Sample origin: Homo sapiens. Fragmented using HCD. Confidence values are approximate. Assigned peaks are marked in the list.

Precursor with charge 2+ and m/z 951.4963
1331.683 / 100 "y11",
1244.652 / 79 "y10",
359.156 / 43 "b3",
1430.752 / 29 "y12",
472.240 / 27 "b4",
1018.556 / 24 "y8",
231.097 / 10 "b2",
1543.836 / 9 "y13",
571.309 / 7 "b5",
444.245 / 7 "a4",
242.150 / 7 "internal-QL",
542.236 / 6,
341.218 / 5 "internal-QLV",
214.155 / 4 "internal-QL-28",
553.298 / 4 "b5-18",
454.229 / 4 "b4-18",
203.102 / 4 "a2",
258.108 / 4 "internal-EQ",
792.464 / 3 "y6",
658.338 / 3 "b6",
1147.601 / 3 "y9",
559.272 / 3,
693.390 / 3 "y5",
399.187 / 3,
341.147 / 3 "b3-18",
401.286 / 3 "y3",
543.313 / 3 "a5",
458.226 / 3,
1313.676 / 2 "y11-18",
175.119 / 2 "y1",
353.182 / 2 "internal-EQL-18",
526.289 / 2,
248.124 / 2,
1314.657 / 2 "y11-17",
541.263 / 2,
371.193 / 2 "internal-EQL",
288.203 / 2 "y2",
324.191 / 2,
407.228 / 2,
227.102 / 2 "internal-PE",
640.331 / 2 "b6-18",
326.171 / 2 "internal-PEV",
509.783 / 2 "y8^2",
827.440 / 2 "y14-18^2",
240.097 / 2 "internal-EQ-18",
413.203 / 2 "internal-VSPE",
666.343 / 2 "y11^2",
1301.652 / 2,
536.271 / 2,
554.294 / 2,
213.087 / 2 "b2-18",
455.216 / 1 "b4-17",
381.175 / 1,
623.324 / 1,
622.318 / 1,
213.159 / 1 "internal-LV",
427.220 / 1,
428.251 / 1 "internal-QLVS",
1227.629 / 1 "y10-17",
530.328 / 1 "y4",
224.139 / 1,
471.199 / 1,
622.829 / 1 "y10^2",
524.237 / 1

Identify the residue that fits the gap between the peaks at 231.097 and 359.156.
The step is 128.059; glutamine (Q) has residue mass 128.059 and matches it.

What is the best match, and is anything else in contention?
TEQLVSPEPEVYEILR, 99%

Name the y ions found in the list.
y1, y2, y3, y4, y5, y6, y8, y9, y10, y11, y12 and y13.

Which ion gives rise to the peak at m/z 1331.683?
mz=1331.683; ion=y11; description=the last 11 residues (SPEPEVYEILR), charge 1+